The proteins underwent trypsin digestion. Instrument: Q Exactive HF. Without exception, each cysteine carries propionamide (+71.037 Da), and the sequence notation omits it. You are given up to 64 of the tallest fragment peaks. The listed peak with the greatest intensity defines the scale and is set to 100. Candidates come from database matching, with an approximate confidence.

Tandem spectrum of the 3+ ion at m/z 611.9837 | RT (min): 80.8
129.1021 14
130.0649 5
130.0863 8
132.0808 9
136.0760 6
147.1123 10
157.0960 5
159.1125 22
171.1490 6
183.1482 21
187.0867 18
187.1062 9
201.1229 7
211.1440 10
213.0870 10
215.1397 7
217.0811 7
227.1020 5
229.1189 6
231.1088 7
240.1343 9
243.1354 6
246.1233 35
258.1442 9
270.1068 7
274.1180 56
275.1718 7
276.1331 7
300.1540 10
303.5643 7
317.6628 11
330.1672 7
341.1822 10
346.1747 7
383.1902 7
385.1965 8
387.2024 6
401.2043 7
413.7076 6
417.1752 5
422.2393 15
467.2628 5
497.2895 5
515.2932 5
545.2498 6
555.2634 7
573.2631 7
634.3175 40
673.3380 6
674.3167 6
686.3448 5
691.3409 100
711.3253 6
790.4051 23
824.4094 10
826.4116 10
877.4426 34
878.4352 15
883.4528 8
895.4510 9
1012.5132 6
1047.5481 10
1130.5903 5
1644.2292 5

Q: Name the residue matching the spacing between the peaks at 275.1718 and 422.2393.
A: The gap is 147.0675, which matches phenylalanine (F), residue mass 147.0684.

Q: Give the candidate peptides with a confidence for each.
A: SWIEGLTGLSVGPDFQK, 99%

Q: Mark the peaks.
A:
ion	m/z
y6	691.34
b2	274.12
y5	634.32
a2	246.12
y8	877.44
y7	790.41
int. SV-CO	159.11
y3	422.24
y1-H2O	129.10
y5²⁺	317.66
int. IEG	300.15
y10	1047.55
int. PD	213.09
y1	147.11
b8-H2O	826.41
int. SVGP	341.18
int. SV	187.11
y2-NH3	258.14
y1-NH3	130.09
int. GPD	270.11
y2	275.17
int. EGLT	401.20
int. FQ	276.13
b5	573.26
int. LS	201.12
int. LT	215.14
b5-H2O	555.26
y6²⁺	346.17
y6-NH3	674.32
b3	387.20
y6-H2O	673.34
int. IE	243.14
b6	686.34
y11-H2O	1130.59
int. VG	157.10
int. GPDF	417.18

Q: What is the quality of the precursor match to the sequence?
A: Against the calculated m/z of 611.9842, the error is -0.9 ppm.

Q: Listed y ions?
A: y1, y2, y3, y5, y6, y7, y8 and y10.

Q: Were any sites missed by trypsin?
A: None were missed.